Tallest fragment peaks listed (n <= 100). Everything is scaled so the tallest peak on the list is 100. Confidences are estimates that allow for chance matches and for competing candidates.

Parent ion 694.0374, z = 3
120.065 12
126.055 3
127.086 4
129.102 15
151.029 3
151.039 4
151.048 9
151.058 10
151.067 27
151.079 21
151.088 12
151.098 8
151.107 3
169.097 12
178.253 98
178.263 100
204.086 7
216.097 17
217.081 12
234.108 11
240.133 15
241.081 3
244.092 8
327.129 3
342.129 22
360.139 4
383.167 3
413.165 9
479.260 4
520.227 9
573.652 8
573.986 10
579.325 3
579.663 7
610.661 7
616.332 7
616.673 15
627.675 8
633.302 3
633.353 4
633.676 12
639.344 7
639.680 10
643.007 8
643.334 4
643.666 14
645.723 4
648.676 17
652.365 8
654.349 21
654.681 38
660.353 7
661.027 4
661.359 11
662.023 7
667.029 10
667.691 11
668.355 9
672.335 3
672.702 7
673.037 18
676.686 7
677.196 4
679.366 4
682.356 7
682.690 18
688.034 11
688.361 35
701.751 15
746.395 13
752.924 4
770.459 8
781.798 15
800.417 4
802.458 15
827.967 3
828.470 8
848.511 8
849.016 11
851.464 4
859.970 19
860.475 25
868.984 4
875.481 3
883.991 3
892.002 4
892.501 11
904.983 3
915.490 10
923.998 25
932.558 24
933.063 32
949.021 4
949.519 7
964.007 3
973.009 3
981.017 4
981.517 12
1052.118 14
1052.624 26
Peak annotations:
120.065 y1 +T
234.108 y2 +N
383.167 b4
520.227 b5 +H
633.302 b6 +L
746.395 b7 +L
752.924 b13²⁺
802.458 b14²⁺ +V
859.970 b15²⁺ +D
923.998 b16²⁺ +Q
981.017 b17²⁺ +N
216.097 y2-H2O
217.081 y2-NH3
800.417 y7-NH3
851.464 b15-NH3²⁺
915.490 b16-NH3²⁺
127.086 a2
672.702 parent-CH4SO³⁺
688.034 parent-H2O³⁺
688.361 parent-NH3³⁺
860.475 b15²⁺+i
Candidate: GPNNHLLKNM[Oxidation]KKIVDQNT (confident, 99%)
Monoisotopic mass: 2079.0895 Da | Matched intensity: 21% | Protein match: Carboxypeptidase E (CPE, P16870) | Residues: 206-223

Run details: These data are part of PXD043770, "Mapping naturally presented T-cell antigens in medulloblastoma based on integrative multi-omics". Material from Homo sapiens was analysed. Sample details: material: brain tumor tissue; clinical group: medulloblastoma; extract: HLA class II immunoprecipitation (Tü39 and L243). The spectra come from peptides that were not subjected to protease digestion. How were the spectra acquired? On Orbitrap Fusion Lumos, using HCD.